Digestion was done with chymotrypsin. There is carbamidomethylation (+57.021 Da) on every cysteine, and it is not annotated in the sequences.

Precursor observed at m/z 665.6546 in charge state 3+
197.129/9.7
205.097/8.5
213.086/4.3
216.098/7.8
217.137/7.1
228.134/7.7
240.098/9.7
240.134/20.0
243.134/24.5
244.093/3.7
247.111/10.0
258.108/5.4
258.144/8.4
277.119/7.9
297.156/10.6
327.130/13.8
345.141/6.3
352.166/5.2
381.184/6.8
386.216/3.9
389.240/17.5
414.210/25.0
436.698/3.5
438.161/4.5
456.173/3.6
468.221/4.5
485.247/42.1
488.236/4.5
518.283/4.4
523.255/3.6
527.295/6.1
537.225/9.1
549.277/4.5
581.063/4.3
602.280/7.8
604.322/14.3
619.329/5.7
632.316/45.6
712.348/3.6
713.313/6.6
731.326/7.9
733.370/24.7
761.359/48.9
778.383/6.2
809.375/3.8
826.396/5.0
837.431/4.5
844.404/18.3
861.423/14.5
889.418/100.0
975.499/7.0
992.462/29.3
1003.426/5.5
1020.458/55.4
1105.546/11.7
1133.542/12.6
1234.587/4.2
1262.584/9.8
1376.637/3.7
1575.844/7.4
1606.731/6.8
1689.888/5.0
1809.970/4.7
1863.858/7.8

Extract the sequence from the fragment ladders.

The precursor m/z of 665.6546 at charge 3+ translates to a neutral mass of 1993.942 Da.

y ions, from the C-terminus, starting at water plus a proton (19.018):
y? 389.240: +370.222 = a stretch that the mass alone does not identify
y? 518.283: +129.043 = E
y? 619.329: +101.046 = T
y? 733.370: +114.041 = N
y? 975.499: +242.129 = a mass that would fit E + L/I, or K + N
MH+ minus the last y ion: 1019.45 = a stretch that the mass alone does not identify

b series, reading in from the N-terminus, initial value a proton (1.007):
b? 414.210: +413.203 = a stretch that the mass alone does not identify
b? 485.247: +71.037 = A
b? 632.316: +147.069 = F
b? 761.359: +129.043 = E
b? 889.418: +128.059 = Q
b? 1020.458: +131.040 = M
b? 1133.542: +113.084 = L/I
b? 1262.584: +129.042 = E
b? 1376.637: +114.053 = N
b? 1606.731: +230.094 = a mass that would fit E + T, or M + V
b? 1863.858: +257.127 = a mass that would fit A + W, or E + K
How far from the last b ion to MH+ minus water? 113.08 = L/I

Partial sequence: [413.203]AFEQMLENTE[257.127]L. Mass does not tell L from I, so L stands for either.

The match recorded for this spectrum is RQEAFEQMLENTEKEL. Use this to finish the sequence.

The gap of 413.203 is RQE, calculated 413.202.
The gap of 257.127 is KE, calculated 257.138.
Its calculated mass is 1993.942 Da, and the precursor gives 1993.942.

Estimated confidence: high, 99%
Peak annotations:
| m/z | ion |
|---|---|
| 216.10 | NT internal |
| 240.10 | QE-H2O internal |
| 240.13 | EK-H2O internal |
| 243.13 | y2-H2O |
| 244.09 | EN internal |
| 258.11 | QE internal |
| 258.14 | EK internal |
| 277.12 | FE internal |
| 327.13 | ENT-H2O internal |
| 345.14 | ENT internal |
| 381.18 | b6++ |
| 386.22 | a3 |
| 389.24 | y3 |
| 414.21 | b3 |
| 436.70 | b7-NH3++ |
| 468.22 | b4-NH3 |
| 485.25 | b4 |
| 488.24 | TEKE internal |
| 518.28 | y4 |
| 604.32 | a5 |
| 619.33 | y5 |
| 632.32 | b5 |
| 733.37 | y6 |
| 761.36 | b6 |
| 844.40 | y7-H2O |
| 861.42 | a7 |
| 889.42 | b7 |
| 975.50 | y8 |
| 992.46 | a8 |
| 1003.43 | b8-NH3 |
| 1020.46 | b8 |
| 1105.55 | a9 |
| 1133.54 | b9 |
| 1234.59 | a10 |
| 1262.58 | b10 |
| 1376.64 | b11 |
| 1606.73 | b13 |
| 1863.86 | b15 |